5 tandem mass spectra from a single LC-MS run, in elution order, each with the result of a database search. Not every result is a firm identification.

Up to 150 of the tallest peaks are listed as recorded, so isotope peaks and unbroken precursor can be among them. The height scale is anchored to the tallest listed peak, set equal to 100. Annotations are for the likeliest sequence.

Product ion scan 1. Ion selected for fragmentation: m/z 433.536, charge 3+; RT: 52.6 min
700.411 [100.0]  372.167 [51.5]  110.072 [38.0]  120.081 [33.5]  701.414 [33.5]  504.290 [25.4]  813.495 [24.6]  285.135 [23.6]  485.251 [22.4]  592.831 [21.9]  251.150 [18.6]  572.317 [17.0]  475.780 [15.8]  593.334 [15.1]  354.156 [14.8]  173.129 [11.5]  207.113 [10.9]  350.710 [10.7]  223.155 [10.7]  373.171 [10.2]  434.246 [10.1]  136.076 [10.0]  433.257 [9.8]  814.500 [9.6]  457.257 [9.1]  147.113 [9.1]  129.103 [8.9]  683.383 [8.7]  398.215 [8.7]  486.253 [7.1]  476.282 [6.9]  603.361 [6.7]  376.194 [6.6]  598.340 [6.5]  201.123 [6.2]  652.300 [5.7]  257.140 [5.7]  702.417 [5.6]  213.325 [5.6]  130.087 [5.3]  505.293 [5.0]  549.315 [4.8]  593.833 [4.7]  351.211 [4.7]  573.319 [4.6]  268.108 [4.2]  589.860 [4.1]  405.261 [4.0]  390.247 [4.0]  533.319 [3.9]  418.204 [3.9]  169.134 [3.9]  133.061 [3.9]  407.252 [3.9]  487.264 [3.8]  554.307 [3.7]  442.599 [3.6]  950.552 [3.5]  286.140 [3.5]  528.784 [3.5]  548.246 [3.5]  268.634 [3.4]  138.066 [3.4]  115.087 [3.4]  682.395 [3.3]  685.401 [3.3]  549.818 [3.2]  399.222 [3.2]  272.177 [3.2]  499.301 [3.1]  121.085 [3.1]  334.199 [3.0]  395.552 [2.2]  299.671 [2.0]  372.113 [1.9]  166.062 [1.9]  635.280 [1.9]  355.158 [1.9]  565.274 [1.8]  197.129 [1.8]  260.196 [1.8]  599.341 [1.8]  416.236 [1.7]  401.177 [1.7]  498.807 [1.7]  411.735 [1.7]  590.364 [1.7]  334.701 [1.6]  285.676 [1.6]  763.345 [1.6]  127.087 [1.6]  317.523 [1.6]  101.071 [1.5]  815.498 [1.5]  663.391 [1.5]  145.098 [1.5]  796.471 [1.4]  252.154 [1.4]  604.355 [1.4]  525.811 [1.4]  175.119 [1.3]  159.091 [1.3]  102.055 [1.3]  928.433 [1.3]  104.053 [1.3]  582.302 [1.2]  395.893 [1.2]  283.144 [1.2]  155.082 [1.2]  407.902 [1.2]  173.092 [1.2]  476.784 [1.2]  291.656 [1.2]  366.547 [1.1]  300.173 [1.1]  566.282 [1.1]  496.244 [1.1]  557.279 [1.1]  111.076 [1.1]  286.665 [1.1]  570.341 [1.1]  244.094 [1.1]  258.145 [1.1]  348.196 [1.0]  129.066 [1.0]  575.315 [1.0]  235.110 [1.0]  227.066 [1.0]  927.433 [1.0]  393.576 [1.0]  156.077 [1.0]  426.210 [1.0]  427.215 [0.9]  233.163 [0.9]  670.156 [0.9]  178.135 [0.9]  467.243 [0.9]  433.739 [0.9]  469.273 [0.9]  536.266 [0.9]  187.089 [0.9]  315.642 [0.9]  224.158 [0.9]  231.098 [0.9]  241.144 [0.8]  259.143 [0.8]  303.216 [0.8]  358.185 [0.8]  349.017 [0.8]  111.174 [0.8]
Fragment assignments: [(133.061, "y1"), (418.204, "y3"), (565.274, "y4"), (283.144, "y4²⁺"), (652.300, "y5"), (927.433, "y7"), (235.110, "b2"), (372.167, "b3"), (244.094, "y2-H2O"), (401.177, "y3-NH3"), (548.246, "y4-NH3"), (635.280, "y5-NH3"), (763.345, "y6-NH3"), (354.156, "b3-H2O"), (315.642, "b5-NH3²⁺"), (207.113, "a2"), (101.071, "Q immonium"), (102.055, "E immonium"), (110.072, "H immonium"), (120.081, "F immonium"), (111.076, "H immonium M+1"), (121.085, "F immonium M+1"), (355.158, "b3-H2O M+1"), (373.171, "b3 M+1"), (566.282, "y4 M+1")]
Call: SFHFQSFREN (0.99)
Chemical formula: C59H79N17O17 | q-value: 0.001 | Taxon: Mus musculus | Residues whose order the peaks leave open: S1-F2, F4-Q5, R8-E9

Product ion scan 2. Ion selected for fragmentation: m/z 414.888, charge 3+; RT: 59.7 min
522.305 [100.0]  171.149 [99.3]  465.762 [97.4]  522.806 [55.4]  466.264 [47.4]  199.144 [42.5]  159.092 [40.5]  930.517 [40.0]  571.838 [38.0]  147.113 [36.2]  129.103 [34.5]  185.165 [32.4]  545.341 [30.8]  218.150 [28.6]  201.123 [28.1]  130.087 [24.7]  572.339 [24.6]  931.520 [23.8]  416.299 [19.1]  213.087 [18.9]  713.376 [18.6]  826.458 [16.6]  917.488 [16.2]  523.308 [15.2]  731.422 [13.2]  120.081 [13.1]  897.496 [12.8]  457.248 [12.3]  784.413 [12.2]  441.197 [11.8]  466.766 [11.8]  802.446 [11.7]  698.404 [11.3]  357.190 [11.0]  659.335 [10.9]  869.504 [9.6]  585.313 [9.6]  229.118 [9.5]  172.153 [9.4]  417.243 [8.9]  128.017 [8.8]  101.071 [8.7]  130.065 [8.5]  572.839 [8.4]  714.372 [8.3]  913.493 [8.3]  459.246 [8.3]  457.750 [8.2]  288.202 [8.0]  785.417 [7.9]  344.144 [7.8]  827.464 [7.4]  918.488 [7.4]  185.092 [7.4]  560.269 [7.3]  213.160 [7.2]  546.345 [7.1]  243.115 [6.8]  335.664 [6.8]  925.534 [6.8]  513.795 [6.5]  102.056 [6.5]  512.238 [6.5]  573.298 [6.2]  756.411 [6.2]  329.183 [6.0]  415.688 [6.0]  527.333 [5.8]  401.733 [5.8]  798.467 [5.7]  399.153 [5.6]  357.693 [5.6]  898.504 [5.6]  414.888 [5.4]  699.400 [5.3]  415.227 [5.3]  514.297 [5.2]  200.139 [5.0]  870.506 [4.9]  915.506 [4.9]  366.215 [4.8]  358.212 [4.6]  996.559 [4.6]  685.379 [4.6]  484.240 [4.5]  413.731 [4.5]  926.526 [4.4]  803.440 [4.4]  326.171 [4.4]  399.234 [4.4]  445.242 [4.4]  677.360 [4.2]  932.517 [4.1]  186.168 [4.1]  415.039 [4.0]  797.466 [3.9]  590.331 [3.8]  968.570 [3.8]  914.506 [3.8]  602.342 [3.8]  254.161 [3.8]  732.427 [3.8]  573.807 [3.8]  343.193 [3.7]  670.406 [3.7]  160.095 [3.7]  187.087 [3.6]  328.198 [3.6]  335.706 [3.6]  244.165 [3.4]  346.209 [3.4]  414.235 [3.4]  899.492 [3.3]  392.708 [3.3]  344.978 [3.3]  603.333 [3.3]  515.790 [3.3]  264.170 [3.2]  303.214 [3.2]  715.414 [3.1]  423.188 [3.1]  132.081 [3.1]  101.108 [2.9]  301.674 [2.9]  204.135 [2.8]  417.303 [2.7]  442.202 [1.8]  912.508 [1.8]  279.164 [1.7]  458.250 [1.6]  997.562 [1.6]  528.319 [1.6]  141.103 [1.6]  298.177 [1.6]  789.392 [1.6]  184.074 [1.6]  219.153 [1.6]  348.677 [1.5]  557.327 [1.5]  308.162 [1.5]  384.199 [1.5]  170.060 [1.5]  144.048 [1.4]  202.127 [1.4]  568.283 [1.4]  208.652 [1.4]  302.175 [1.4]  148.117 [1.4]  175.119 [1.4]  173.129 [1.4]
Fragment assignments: [(147.113, "y1"), (303.214, "y2"), (208.652, "y3²⁺"), (545.341, "y4"), (731.422, "y5"), (366.215, "y5²⁺"), (802.446, "y6"), (401.733, "y6²⁺"), (917.488, "y7"), (459.246, "y7²⁺"), (515.790, "y8²⁺"), (573.298, "y9²⁺"), (213.087, "b2"), (326.171, "b3"), (441.197, "b4"), (512.238, "b5"), (129.103, "y1-H2O"), (130.087, "y1-NH3"), (200.139, "y3-NH3²⁺"), (527.333, "y4-H2O"), (528.319, "y4-NH3"), (264.170, "y4-H2O²⁺"), (308.162, "b3-H2O"), (423.188, "b4-H2O"), (185.092, "a2"), (298.177, "a3"), (484.240, "a5"), (414.888, "parent³⁺"), (344.144, "DID internal"), (399.234, "ELR internal"), (585.313, "WELR internal"), (101.108, "K immonium"), (102.056, "E immonium"), (159.092, "W immonium"), (148.117, "y1 M+1"), (160.095, "W immonium M+1"), (442.202, "b4 M+1"), (546.345, "y4 M+1"), (732.427, "y5 M+1"), (918.488, "y7 M+1")]
Call: PDIDAWELRK (0.99)
Chemical formula: C56H87N15O17 | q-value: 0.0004 | Taxon: Mus musculus | Residues whose order the peaks leave open: none

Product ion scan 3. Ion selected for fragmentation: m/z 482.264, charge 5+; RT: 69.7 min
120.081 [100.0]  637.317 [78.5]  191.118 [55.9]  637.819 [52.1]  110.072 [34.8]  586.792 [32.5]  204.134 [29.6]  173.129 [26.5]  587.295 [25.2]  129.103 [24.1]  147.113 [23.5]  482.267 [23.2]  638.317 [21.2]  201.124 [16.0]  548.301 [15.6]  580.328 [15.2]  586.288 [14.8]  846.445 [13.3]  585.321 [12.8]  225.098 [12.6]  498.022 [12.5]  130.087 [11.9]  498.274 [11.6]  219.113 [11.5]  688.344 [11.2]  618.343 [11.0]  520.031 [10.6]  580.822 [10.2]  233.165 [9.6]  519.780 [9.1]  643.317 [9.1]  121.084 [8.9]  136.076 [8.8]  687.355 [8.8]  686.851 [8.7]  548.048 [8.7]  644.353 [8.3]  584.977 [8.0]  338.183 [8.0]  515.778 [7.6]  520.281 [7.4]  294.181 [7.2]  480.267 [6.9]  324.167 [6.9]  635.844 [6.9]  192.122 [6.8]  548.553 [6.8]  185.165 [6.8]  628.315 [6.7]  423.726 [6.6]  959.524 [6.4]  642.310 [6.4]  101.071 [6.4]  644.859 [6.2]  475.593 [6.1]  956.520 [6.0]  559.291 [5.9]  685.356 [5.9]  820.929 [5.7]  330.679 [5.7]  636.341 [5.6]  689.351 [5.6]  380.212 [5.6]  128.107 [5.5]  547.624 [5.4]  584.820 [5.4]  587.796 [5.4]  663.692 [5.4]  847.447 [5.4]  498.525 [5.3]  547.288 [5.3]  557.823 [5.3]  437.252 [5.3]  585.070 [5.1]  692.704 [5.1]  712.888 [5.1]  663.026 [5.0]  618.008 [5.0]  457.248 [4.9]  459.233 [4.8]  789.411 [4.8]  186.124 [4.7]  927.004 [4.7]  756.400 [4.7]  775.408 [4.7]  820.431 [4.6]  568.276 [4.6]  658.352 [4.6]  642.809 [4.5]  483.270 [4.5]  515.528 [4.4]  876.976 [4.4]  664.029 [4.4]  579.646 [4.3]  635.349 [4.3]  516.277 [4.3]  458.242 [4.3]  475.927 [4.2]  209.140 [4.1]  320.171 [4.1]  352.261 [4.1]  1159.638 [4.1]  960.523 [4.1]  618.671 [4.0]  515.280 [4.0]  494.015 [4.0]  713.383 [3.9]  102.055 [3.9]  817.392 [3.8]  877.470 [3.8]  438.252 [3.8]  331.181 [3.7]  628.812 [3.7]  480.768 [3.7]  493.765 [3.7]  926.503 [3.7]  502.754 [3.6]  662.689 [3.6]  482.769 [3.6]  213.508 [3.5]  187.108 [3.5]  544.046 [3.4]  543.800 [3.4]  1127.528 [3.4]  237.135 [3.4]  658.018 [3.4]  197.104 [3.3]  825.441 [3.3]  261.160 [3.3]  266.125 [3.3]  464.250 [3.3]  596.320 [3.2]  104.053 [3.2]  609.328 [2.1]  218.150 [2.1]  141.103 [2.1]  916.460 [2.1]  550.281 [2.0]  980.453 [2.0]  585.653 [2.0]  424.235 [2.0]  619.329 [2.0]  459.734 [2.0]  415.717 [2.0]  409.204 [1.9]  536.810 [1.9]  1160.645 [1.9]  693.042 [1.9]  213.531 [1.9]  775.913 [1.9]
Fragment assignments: [(147.113, "y1"), (204.134, "y2"), (789.411, "y7"), (846.445, "y8"), (423.726, "y8²⁺"), (959.524, "y9"), (480.267, "y9²⁺"), (536.810, "y10²⁺"), (1159.638, "y11"), (580.328, "y11²⁺"), (644.353, "y12²⁺"), (712.888, "y13²⁺"), (475.593, "y13³⁺"), (820.431, "y15²⁺"), (547.288, "y15³⁺"), (876.976, "y16²⁺"), (584.977, "y16³⁺"), (926.503, "y17²⁺"), (618.008, "y17³⁺"), (663.692, "y18³⁺"), (692.704, "y19³⁺"), (219.113, "b2"), (129.103, "y1-H2O"), (130.087, "y1-NH3"), (186.124, "y2-H2O"), (187.108, "y2-NH3"), (658.352, "y6-NH3"), (635.349, "y12-H2O²⁺"), (635.844, "y12-NH3²⁺"), (191.118, "a2"), (173.129, "LS-CO internal"), (197.104, "SH-CO internal"), (201.124, "LS internal"), (209.140, "HV-CO internal"), (225.098, "SH internal"), (233.165, "FL-CO internal"), (237.135, "HV internal"), (261.160, "FL internal"), (266.125, "QH internal"), (320.171, "LSH-H2O internal"), (324.167, "SHV internal"), (338.183, "LSH internal"), (437.252, "LSHV internal"), (101.071, "Q immonium"), (110.072, "H immonium"), (120.081, "F immonium"), (121.084, "F immonium M+1"), (192.122, "a2 M+1"), (475.927, "y13³⁺ M+1"), (480.768, "y9²⁺ M+1"), (547.624, "y15³⁺ M+1"), (636.341, "y12-NH3²⁺ M+1"), (644.859, "y12²⁺ M+1"), (664.029, "y18³⁺ M+1"), (693.042, "y19³⁺ M+1"), (713.383, "y13²⁺ M+1"), (820.929, "y15²⁺ M+1"), (847.447, "y8 M+1"), (877.470, "y16²⁺ M+1"), (927.004, "y17²⁺ M+1"), (960.523, "y9 M+1"), (1160.645, "y11 M+1")]
Call: AFLSHVISQHQSLLGNIRSDGK (0.99)
Chemical formula: C105H171N33O32 | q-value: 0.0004 | Taxon: Mus musculus | Residues whose order the peaks leave open: A1-F2, S8-Q9, N16-D20

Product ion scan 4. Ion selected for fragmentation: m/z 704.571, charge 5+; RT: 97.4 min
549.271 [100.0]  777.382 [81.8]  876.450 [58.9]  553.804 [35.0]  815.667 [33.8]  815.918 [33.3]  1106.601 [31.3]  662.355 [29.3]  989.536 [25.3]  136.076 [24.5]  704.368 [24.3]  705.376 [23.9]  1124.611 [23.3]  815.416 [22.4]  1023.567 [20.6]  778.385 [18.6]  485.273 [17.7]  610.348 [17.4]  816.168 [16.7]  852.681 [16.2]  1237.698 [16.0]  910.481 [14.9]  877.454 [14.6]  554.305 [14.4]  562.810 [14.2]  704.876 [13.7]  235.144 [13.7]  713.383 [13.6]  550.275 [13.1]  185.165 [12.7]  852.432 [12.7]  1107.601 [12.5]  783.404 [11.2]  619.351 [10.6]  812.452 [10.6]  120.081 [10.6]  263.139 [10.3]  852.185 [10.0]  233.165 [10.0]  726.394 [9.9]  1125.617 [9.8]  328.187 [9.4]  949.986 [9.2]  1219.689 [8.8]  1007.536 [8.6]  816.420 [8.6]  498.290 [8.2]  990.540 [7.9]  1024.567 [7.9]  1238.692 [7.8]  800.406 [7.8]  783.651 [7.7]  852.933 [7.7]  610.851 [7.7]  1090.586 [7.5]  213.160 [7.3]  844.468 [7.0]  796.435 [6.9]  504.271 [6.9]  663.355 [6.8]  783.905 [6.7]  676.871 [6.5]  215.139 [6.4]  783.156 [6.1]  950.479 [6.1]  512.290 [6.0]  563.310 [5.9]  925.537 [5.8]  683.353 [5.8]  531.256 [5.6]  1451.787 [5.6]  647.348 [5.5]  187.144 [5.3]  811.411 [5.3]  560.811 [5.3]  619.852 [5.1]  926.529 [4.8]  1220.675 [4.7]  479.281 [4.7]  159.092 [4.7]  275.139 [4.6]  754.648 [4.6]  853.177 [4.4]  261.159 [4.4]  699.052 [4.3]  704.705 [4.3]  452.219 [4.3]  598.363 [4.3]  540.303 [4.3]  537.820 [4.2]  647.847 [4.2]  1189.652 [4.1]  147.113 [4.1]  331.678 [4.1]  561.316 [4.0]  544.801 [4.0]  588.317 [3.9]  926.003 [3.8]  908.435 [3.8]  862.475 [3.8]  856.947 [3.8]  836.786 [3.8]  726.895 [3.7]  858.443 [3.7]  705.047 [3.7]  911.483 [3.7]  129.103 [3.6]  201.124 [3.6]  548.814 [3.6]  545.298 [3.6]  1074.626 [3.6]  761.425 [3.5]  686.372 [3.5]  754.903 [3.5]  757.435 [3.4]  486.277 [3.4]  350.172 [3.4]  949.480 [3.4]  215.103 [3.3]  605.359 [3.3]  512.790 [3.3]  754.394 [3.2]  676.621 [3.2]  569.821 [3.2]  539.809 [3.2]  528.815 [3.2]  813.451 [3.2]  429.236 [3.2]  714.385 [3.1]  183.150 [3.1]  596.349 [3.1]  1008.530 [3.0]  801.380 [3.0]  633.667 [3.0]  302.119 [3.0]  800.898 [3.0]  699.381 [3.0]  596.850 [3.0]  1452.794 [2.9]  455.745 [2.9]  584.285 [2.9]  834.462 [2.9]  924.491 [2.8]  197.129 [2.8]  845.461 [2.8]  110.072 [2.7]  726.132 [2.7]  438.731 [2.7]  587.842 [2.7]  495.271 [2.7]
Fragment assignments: [(263.139, "b2"), (350.172, "b3"), (584.285, "b5"), (683.353, "b6"), (796.435, "b7"), (910.481, "b8"), (455.745, "b8²⁺"), (1023.567, "b9"), (512.290, "b9²⁺"), (1124.611, "b10"), (562.810, "b10²⁺"), (1237.698, "b11"), (619.351, "b11²⁺"), (1451.787, "b13"), (726.394, "b13²⁺"), (1106.601, "b10-H2O"), (553.804, "b10-H2O²⁺"), (1219.689, "b11-H2O"), (1220.675, "b11-NH3"), (610.348, "b11-H2O²⁺"), (235.144, "a2"), (328.187, "LVD internal"), (429.236, "TLVD internal"), (561.316, "PHVLN internal"), (110.072, "H immonium"), (120.081, "F immonium"), (136.076, "Y immonium"), (512.790, "b9²⁺ M+1"), (554.305, "b10-H2O²⁺ M+1"), (563.310, "b10²⁺ M+1"), (610.851, "b11-H2O²⁺ M+1"), (619.852, "b11²⁺ M+1"), (726.895, "b13²⁺ M+1"), (911.483, "b8 M+1"), (1024.567, "b9 M+1"), (1107.601, "b10-H2O M+1"), (1125.617, "b10 M+1"), (1238.692, "b11 M+1"), (1452.794, "b13 M+1")]
Call: VYSPHVLNLTLVDLPGMTKVPVGDQPPDIEFQ (0.90)
Chemical formula: C161H252N38O48S | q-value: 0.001 | Taxon: Mus musculus | Residues whose order the peaks leave open: V1-Y2, P4-H5, V12-D13, L14-Q32

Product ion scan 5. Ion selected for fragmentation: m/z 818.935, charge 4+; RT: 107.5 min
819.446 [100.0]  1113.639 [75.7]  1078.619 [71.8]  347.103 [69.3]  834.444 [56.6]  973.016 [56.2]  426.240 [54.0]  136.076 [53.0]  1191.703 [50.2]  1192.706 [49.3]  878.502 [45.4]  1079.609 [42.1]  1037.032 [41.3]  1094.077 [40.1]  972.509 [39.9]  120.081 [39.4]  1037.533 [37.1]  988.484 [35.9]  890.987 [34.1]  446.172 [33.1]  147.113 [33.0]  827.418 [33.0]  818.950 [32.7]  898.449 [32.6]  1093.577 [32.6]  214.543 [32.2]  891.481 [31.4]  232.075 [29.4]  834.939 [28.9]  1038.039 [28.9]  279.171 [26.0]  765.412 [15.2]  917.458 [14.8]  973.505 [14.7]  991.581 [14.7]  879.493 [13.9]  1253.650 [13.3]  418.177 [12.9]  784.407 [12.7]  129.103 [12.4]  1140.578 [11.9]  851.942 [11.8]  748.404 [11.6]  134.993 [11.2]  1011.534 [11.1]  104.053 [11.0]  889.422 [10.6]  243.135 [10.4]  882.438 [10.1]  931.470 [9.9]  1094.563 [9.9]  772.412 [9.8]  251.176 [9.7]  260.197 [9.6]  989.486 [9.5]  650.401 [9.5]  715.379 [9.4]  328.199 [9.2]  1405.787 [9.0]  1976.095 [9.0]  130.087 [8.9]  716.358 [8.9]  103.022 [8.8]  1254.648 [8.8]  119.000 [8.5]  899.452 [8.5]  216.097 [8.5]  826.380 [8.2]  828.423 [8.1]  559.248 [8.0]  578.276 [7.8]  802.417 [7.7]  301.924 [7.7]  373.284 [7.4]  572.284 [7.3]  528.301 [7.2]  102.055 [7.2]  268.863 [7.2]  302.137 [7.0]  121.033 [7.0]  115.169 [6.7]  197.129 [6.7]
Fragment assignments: [(147.113, "y1"), (827.418, "y8"), (898.449, "y9"), (1011.534, "y10"), (1140.578, "y11"), (1253.650, "y12"), (748.404, "y14²⁺"), (834.444, "y16²⁺"), (890.987, "y17²⁺"), (972.509, "y18²⁺"), (1037.032, "y19²⁺"), (1093.577, "y20²⁺"), (715.379, "b8"), (917.458, "b10"), (988.484, "b11"), (130.087, "y1-NH3"), (129.103, "a2"), (302.137, "TAE internal"), (102.055, "E immonium"), (104.053, "M immonium"), (136.076, "Y immonium"), (828.423, "y8 M+1"), (834.939, "y16²⁺ M+1"), (899.452, "y9 M+1"), (973.016, "y18²⁺ M+1"), (989.486, "b11 M+1"), (1037.533, "y19²⁺ M+1"), (1038.039, "y19²⁺ M+2"), (1094.077, "y20²⁺ M+1"), (1254.648, "y12 M+1")]
Call: VGAGAPVYMAAVLEYLTAEILELAGNAARD[-18.0106]NK (0.35)

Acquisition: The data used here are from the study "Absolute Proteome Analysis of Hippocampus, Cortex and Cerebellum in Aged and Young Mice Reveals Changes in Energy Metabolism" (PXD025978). The sample analysed here came from Mus musculus. The sample was digested using trypsin. The instrument was Q Exactive HF, and the fragmentation method was HCD.